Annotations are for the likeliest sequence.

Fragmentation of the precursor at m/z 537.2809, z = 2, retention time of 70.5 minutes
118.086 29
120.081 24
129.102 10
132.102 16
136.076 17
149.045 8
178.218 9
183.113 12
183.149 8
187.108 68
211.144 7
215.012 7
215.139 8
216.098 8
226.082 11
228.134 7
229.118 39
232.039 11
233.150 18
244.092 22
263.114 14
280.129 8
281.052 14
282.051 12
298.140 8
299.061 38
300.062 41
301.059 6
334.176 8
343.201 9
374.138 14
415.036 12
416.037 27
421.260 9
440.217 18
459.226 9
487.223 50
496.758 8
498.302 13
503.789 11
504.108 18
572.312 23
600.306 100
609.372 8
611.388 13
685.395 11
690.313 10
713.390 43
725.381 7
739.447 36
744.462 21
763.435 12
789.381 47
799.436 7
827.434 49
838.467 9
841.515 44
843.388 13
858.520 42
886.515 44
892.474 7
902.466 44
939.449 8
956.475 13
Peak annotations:
118.086  y1
211.144  b2
487.223  b4
600.306  b5
713.390  b6
827.434  b7
956.475  b8
229.118  y2-H2O
763.435  b7-CH4SO
892.474  b8-CH4SO
939.449  b8-NH3
183.149  a2
459.226  a4
572.312  a5
685.395  a6
799.436  a7
374.138  int(PM[+15.9949]E)
Sequence: IPM[+15.9949]ELINEV
How sure: very strong, 98%
Molecular formula: C47H80N10O16S
Precursor error: -0.2 ppm
Explained intensity: 33%
Backbone bonds with an ion: 6 of 8
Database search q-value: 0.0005
Protein's organism: Homo sapiens
Neutral mass: 1072.547 Da
Stretches of unproven order: I1-P2, M3-E4

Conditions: organism=Homo sapiens. Data were acquired on peptides that had not been treated with a protease. Spectra from Orbitrap Fusion Lumos, fragmentation method HCD.